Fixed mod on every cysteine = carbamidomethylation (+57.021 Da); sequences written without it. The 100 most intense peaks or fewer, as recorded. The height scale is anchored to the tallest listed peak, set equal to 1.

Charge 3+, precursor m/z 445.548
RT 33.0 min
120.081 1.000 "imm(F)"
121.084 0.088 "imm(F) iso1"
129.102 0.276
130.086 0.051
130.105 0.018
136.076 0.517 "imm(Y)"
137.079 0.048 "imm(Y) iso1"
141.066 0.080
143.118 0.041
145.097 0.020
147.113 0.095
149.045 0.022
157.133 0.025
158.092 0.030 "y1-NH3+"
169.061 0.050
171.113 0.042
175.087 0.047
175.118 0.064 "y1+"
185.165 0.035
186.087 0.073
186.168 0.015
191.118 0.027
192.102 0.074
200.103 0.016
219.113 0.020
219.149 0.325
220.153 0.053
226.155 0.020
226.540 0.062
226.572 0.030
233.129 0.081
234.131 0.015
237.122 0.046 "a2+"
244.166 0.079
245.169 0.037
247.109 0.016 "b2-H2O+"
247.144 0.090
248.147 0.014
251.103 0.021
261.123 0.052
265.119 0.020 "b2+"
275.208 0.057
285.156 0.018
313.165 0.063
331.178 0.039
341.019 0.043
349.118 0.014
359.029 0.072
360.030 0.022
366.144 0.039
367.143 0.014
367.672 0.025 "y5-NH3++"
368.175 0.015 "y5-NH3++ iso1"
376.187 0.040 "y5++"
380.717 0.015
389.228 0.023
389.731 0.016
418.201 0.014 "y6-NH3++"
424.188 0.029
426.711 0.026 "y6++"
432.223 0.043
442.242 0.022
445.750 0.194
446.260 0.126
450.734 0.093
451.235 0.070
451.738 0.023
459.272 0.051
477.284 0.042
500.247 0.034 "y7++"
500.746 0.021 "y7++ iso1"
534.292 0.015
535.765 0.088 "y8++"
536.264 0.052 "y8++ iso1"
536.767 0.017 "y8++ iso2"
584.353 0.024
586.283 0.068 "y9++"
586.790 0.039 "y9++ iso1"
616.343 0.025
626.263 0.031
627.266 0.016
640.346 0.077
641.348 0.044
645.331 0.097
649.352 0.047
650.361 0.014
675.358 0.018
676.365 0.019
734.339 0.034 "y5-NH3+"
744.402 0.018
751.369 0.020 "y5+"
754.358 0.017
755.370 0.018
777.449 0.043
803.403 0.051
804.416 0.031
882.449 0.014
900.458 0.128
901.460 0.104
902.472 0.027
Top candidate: YTAFTPCYRR (0.99)
Modifications: only the fixed ones | Bonds covered: 6 of 9 | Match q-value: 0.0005 | Source protein: Serine--tRNA ligase (serS, H9U9M1) | Residues: 255-264 | Observed mass: 1333.622 Da | Order not fixed by the main ion series: P6-R9

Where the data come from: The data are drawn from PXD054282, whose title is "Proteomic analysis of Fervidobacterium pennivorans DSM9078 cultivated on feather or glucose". Taxon: Fervidobacterium pennivorans DSM 9078. Conditions of this sample: strain: DSM 9078; genome: CP003260. The digesting enzyme was trypsin. Instrument for these spectra: Orbitrap Exploris 480.